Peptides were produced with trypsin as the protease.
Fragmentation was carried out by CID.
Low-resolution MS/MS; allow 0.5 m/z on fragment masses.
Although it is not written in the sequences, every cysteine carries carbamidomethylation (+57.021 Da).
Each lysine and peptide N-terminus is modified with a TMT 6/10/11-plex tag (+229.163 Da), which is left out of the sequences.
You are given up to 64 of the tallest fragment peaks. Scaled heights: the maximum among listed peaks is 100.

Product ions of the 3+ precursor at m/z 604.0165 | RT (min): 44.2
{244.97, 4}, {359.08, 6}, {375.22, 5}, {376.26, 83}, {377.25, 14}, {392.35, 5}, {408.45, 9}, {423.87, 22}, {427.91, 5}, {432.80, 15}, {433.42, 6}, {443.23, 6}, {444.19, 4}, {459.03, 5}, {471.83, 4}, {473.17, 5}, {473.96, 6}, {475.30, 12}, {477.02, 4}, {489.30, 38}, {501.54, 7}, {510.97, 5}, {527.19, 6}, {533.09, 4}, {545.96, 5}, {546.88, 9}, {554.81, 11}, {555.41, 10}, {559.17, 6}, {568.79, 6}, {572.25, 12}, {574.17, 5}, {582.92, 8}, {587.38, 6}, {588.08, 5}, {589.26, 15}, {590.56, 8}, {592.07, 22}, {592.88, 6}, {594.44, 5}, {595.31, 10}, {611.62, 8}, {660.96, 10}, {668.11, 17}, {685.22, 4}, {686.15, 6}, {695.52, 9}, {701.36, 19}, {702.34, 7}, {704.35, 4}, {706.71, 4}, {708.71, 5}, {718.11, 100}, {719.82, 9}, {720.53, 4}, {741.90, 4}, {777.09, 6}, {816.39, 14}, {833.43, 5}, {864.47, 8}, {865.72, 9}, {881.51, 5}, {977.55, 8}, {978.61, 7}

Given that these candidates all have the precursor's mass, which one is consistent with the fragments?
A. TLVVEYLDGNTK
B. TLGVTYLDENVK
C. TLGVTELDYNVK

Answer: B

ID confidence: 99%
Peak labels: 376.26 -> y1; 475.30 -> y2; 589.26 -> y3; 833.43 -> y5; 555.41 -> y7++; 701.36 -> b5; 864.47 -> b6; 432.80 -> b6++; 977.55 -> b7; 489.30 -> b7++; 611.62 -> b9++; 718.11 -> b11++; 816.39 -> y5-NH3; 423.87 -> b6-H2O++; 572.25 -> y3-NH3 or a4; 377.25 -> y1 13C; 702.34 -> b5 13C